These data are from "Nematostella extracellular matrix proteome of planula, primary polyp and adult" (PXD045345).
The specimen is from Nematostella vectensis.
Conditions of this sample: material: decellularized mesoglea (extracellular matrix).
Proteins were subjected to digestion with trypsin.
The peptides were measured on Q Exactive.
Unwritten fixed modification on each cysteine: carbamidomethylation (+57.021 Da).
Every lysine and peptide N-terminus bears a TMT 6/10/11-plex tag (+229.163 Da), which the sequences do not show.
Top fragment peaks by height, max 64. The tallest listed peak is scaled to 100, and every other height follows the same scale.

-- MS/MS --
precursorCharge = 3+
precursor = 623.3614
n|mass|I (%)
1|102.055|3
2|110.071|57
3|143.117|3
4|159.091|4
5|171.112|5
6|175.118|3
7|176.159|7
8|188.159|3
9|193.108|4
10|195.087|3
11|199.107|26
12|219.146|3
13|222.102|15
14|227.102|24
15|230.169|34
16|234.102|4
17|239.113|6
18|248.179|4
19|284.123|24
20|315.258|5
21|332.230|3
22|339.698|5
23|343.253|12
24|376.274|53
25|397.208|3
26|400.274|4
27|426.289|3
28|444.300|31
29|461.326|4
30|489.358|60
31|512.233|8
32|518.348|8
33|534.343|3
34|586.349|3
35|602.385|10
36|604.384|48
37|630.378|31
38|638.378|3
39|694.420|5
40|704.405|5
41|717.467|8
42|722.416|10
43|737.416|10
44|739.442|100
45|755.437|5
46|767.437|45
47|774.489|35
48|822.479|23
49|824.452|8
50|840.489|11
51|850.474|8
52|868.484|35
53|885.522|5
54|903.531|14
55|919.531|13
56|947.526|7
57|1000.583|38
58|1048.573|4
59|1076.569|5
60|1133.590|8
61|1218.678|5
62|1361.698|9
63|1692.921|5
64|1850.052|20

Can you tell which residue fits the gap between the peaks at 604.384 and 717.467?
The two peaks differ by 113.083; this matches leucine or isoleucine (L/I), residue mass 113.084.

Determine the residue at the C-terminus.
It is lysine (K).

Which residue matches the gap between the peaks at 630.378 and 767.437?
The residue mass of histidine (H) is 137.059, which matches the gap of 137.059.

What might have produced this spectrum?
LTWHTPEGIDIK
Probability correct: 99%

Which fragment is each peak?
102.06: E immonium, 110.07: H immonium, 143.12: GI-CO internal, 159.09: W immonium, 171.11: GI internal, 199.11: TP internal, 227.10: PE internal, 230.17: intact tag, 239.11: HT internal, 284.12: PEG internal, 315.26: a1, 343.25: b1, 376.27: y1, 397.21: PEGI internal, 426.29: b2-H2O, 444.30: b2, 489.36: y2, 512.23: PEGID internal, 602.39: a3, 604.38: y3, 630.38: b3, 717.47: y4, 739.44: a4, 767.44: b4, 774.49: y5, 840.49: a5, 850.47: b5-H2O, 868.48: b5, 885.52: y6-H2O, 903.53: y6, 947.53: b6-H2O, 1000.58: y7, 1076.57: b7-H2O, 1133.59: b8-H2O, 1361.70: b10-H2O

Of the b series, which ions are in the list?
b1, b2, b3, b4 and b5.

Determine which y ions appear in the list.
y1, y2, y3, y4, y5, y6 and y7.

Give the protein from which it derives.
methylmalonyl-CoA mutase (NEMVEDRAFT_v1g238314, A7RHJ6), residues 54 to 65.